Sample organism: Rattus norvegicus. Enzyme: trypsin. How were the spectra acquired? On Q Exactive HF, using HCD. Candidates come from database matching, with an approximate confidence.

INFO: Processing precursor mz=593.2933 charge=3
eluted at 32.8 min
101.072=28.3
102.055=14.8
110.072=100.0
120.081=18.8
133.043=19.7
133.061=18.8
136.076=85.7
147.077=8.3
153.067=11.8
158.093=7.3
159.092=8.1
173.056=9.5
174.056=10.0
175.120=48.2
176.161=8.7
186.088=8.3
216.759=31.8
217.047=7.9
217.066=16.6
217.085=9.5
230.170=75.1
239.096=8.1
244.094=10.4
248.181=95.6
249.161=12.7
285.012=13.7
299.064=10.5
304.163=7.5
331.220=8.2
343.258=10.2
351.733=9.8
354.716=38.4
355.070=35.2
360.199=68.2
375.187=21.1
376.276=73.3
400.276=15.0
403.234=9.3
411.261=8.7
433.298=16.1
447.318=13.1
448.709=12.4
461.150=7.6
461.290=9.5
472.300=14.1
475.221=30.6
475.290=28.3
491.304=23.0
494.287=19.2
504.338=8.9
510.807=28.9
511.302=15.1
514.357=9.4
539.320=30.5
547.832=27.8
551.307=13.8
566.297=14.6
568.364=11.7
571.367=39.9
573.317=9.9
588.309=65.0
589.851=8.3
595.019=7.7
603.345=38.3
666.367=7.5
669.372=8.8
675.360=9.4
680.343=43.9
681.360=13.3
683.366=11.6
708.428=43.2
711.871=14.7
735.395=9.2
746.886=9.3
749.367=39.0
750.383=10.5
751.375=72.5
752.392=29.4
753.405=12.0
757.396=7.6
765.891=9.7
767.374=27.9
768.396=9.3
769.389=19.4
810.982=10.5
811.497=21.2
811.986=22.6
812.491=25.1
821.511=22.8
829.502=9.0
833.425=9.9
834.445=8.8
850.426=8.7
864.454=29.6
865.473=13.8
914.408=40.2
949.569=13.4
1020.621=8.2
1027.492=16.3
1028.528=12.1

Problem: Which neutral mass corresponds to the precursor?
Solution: 1776.858 Da = 3 × (m/z − 1.00728).

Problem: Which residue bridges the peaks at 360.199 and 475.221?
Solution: The gap is 115.022, which matches aspartate (D), residue mass 115.027.

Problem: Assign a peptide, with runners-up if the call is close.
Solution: [TMT6plex]-TYGESM[Oxidation]LYLDGQR
How sure: 99%
Next best: n/a

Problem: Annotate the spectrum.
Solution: 175.12 y1 | 360.20 y3 | 475.22 y4 | 588.31 y5 | 751.38 y6 | 864.45 y7 | 331.22 b1 | 494.29 b2 | 551.31 b3 | 680.34 b4 | 767.37 b5 | 914.41 b6 | 1027.49 b7 | 158.09 y1-NH3 | 749.37 b5-H2O | 101.07 imm Q | 102.06 imm E | 136.08 imm Y | 230.17 intact tag

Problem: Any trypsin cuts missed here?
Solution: None were missed.